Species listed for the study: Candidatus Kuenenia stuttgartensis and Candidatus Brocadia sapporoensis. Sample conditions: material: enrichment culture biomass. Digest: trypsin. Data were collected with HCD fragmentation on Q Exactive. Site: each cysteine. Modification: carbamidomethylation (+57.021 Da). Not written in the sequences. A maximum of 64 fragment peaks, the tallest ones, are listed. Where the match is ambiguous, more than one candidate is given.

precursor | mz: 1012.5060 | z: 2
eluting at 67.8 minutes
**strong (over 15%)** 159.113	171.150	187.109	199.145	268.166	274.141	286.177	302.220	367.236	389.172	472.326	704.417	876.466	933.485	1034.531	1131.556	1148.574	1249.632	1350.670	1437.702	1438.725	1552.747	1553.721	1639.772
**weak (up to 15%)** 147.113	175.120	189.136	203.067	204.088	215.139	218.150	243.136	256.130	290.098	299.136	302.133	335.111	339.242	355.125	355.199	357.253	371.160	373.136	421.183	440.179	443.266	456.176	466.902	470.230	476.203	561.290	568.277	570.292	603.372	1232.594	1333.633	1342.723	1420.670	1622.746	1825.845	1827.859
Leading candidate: VVSVSDSTTNTGGDTMGIIR(+14.02) (85%) or another sequence or form (15%)
Precursor error: +4.1 ppm | Intensity explained: 80% | Bond coverage: 16 of 19 | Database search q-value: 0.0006 | Precursor neutral mass: 2022.997 Da | Stretches of unproven order: G13-D14, G17-I18
Explained peaks: 159.11: internal VS-CO, 171.15: a_2, 187.11: internal VS, 189.14: y_1, 199.15: b_2, 203.07: internal SD, 256.13: internal SVS-H2O, 268.17: b_3-H2O, 274.14: internal SVS, 286.18: b_3, 290.10: internal SDS, 302.22: y_2, 367.24: b_4-H2O, 389.17: internal SVSD, 472.33: y_4, 603.37: y_5, 704.42: y_6, 876.47: y_8, 933.49: y_9, 1034.53: y_10, 1131.56: y_11-NH3, 1148.57: y_11, 1232.59: y_12-NH3, 1249.63: y_12, 1333.63: y_13-NH3, 1350.67: y_13, 1420.67: y_14-NH3, 1437.70: y_14, 1552.75: y_15, 1622.75: y_16-NH3, 1639.77: y_16, 1825.85: y_18